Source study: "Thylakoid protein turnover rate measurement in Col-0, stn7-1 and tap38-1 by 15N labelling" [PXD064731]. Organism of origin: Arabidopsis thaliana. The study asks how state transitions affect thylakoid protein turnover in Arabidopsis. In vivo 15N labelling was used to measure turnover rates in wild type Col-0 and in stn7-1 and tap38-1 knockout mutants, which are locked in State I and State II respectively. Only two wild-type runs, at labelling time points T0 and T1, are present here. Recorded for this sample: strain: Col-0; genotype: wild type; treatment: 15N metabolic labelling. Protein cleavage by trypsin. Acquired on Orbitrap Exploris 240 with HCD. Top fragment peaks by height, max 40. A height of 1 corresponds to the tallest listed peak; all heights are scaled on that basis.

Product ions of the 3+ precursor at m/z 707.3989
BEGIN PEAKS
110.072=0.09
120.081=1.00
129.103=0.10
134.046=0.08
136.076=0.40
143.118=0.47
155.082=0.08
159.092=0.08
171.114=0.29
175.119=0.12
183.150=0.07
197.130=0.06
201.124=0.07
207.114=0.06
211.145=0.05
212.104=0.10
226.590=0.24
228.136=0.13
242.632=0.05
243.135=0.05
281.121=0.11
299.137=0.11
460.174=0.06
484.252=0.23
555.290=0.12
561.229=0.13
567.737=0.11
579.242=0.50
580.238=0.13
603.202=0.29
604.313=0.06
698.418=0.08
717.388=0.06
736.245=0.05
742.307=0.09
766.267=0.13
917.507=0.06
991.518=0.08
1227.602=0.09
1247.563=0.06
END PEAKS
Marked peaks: 175.119 = y1 +R; 484.252 = y4 +PPD; 242.632 = y4++; 555.290 = y5 +A; 1227.602 = y11; 228.136 = b2 +LN; 120.081 = imm. F
Rank 1: LNVGAVLILPEGFELAPPDR, probability 60%
Neutral mass: 2119.175 Da